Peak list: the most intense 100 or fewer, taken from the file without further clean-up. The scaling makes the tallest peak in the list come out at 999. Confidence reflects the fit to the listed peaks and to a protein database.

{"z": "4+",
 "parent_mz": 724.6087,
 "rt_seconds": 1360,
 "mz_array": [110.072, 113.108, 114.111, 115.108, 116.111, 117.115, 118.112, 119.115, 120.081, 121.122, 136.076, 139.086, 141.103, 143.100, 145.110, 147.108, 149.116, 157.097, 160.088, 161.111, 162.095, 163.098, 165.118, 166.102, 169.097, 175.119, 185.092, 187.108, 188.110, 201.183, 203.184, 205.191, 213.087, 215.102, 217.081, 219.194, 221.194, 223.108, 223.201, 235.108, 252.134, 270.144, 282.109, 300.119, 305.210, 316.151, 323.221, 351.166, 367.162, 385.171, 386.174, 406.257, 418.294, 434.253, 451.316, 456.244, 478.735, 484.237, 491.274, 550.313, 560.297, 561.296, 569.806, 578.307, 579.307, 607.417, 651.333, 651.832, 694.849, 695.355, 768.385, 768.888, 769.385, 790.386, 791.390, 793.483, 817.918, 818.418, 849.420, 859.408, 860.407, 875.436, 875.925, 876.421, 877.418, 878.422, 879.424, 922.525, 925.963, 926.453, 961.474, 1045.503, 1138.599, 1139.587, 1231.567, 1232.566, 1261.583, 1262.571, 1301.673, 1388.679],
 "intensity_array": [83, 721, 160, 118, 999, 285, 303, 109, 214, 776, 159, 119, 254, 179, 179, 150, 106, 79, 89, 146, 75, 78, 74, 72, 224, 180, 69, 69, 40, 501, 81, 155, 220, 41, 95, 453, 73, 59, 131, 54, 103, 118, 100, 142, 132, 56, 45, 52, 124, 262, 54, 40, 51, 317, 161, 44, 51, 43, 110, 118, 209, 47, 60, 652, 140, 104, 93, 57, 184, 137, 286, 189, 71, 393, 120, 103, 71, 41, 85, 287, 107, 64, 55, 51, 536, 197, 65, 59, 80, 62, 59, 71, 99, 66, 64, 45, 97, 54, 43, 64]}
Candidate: [iTRAQ8plex]-EGSPDSPATDVFSYSEEGEK[iTRAQ8plex]R [99%]
Modified residues: an iTRAQ 8-plex tag on the N-terminus and an iTRAQ 8-plex tag on K20
Molecular formula: C110[13C]14H191N31[15N]2O46
Theoretical neutral mass: 2894.4031 Da
Precursor error: +0.9 ppm
Explained intensity: 75%
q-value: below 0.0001
Precursor neutral mass: 2894.406 Da
Fragment ions: reporter ion (113.11) | reporter ion (114.11) | reporter ion (115.11) | reporter ion (116.11) | reporter ion (117.12) | reporter ion (118.11) | reporter ion (119.12) | reporter ion (121.12) | Imm-Y (136.08) | internal PA-CO (141.10) | internal SP-CO (157.10) | internal PA (169.10) | y1 (175.12) | internal SP (185.09) | internal DV-CO (187.11) | internal PD (213.09) | internal DV (215.10) | internal TD (217.08) | internal FS (235.11) | internal PAT-H2O (252.13) | internal PAT (270.14) | internal SPD-H2O (282.11) | internal SPD (300.12) | tag ion (305.21) | internal TDV (316.15) | internal PATD (385.17) | internal PATD M+1 (386.17) | a1 (406.26) | b1 (434.25) | internal PATDV (484.24) | b2 (491.27) | a3 (550.31) | b3-H2O (560.30) | b3-H2O M+1 (561.30) | y7++ (569.81) | b3 (578.31) | b3 M+1 (579.31) | y2 (607.42) | y8++ (651.33) | y8++ M+1 (651.83) | y9++ (694.85) | y9++ M+1 (695.36) | y10++ (768.39) | y10++ M+1 (768.89) | y10++ M+2 (769.39) | b5 (790.39) | b5 M+1 (791.39) | y4 (793.48) | y11++ (817.92) | y11++ M+1 (818.42) | a6 (849.42) | b6-H2O (859.41) | b6-H2O M+1 (860.41) | y12++ (875.44) | b6 (877.42) | b6 M+1 (878.42) | b6 M+2 (879.42) | y5 (922.53) | y13++ (925.96) | y14++ (961.47) | b8 (1045.50) | y7 (1138.60) | y20++ (1231.57) | b10 (1261.58) | y8 (1301.67) | y9 (1388.68)

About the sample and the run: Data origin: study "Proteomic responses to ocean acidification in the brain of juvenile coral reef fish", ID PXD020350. Sampled organism(s): Acanthochromis polyacanthus. Sample details: material: whole brain; time: juvenile, 5 weeks old; extract: protein, tryptic peptides, SCX fractionated; mixed channels: control and elevated CO2 (short-term, long-term, inter-generational) for sensitive and tolerant parental phenotypes. The digest was prepared with trypsin. Instrument | Q Exactive HF.